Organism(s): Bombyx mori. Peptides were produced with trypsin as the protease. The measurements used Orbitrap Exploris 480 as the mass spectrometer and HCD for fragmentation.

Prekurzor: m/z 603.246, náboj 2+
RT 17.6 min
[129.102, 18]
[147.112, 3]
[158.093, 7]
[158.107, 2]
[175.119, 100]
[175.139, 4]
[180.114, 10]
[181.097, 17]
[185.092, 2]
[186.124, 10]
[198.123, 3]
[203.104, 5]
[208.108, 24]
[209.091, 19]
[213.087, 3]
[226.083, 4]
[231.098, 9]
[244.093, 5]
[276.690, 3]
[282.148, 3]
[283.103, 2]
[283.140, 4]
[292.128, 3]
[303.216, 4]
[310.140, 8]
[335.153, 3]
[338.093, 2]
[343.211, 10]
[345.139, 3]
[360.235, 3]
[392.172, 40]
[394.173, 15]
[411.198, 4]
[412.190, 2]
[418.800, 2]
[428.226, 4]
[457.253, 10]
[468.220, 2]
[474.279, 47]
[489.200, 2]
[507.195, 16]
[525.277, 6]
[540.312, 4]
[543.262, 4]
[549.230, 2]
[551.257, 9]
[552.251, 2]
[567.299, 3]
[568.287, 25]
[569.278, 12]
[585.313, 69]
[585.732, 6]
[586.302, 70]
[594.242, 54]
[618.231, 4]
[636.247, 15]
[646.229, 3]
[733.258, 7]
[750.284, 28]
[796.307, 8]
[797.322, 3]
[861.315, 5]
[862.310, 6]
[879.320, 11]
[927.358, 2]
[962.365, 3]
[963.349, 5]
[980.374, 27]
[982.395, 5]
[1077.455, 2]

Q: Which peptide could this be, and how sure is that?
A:
- QPTENEDGC(cam)R - 99%

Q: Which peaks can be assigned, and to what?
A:
175.119 y1
335.153 y2
392.172 y3
507.195 y4
636.247 y5
750.284 y6
879.320 y7
980.374 y8
158.093 y1-NH3
618.231 y5-H2O
733.258 y6-NH3
861.315 y7-H2O
862.310 y7-NH3
962.365 y8-H2O
963.349 y8-NH3
208.108 b2-H2O
209.091 b2-NH3
310.140 b3-NH3
552.251 b5-H2O
796.307 b7-H2O
198.123 a2
594.242 precursor-H2O++
203.104 internal-TE-CO
213.087 internal-TE-H2O
226.083 internal-EN-H2O
231.098 internal-TE
244.093 internal-EN
345.139 internal-TEN

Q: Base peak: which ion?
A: The signal at m/z 175.119 corresponds to y1, namely the last residue (R), charge 1+.